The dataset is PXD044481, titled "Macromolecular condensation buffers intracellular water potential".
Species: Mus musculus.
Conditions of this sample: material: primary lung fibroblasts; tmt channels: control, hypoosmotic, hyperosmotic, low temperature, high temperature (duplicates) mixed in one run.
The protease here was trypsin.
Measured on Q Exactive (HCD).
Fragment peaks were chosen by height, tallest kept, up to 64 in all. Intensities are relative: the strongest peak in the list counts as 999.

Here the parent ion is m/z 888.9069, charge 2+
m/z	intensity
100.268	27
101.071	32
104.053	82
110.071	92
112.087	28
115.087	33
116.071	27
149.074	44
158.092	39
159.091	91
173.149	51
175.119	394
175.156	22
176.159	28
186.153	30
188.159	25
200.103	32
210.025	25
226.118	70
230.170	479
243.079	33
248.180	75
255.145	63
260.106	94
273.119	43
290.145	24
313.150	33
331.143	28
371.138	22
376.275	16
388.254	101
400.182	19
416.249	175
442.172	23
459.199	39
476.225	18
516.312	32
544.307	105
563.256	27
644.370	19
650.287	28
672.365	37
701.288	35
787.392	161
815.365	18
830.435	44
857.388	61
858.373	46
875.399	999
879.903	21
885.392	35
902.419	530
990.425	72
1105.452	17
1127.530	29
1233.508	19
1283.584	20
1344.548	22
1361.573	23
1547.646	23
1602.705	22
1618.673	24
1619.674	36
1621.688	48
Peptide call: [TMT6plex]-WQQDDPQSSWDR (very strong)
PTMs: a TMT 6/10/11-plex tag on the N-terminus
Calculated mass: 1775.8066 Da
Share of listed intensity explained: 79%
Bond coverage: 10 of 11
Source protein: Apolipoprotein A-I (APOA1, P15497)
Protein positions: 22-33
Protein's organism: Bos taurus
Neutral mass: 1775.799 Da
Peptide ends: one end was not made by the enzyme
Order not shown by the fragments: P6-Q7
Peak labels: 101.07 -> imm Q; 112.09 -> imm R-NH3; 158.09 -> y1-NH3; 159.09 -> imm W; 175.12 -> y1; 226.12 -> int(PQ); 230.17 -> tag ion; 273.12 -> y2-NH3; 290.15 -> y2; 313.15 -> int(PQS); 388.25 -> a1; 400.18 -> int(PQSS); 416.25 -> b1; 459.20 -> y3-NH3; 476.23 -> y3; 516.31 -> a2; 544.31 -> b2; 563.26 -> y4; 644.37 -> a3; 650.29 -> y5; 672.37 -> b3; 701.29 -> int(PQSSWD); 787.39 -> b4; 857.39 -> y7-H2O; 858.37 -> y7-NH3; 875.40 -> y7; 879.90 -> p-H2O^2+; 885.39 -> b5-NH3; 902.42 -> b5; 990.43 -> y8; 1105.45 -> y9; 1127.53 -> b7; 1233.51 -> y10; 1283.58 -> b9-H2O; 1344.55 -> y11-NH3; 1361.57 -> y11; 1602.71 -> b11